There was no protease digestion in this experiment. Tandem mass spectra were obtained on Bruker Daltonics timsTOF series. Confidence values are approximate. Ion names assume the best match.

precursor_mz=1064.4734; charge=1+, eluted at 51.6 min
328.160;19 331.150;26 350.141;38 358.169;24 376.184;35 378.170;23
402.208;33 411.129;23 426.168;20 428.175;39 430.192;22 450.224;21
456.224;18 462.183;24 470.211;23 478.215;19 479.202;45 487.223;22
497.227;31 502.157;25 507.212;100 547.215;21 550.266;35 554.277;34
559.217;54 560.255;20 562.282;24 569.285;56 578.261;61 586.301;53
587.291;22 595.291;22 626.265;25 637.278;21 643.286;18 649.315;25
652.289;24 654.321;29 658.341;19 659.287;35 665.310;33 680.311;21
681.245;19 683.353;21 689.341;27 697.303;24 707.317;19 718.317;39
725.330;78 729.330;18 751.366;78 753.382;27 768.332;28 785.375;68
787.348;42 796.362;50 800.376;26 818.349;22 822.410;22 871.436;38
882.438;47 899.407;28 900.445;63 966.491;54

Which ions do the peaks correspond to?
725.330	b6
578.261	b5
796.362	b7
376.184	b3
550.266	a5
487.223	y4
818.349	y7-18
560.255	b5-18
707.317	b6-18

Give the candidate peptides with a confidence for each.
EVFMAFASY [0.99]

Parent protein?
Microsomal glutathione S-transferase 1 (MGST1, P10620), residues 11 to 19.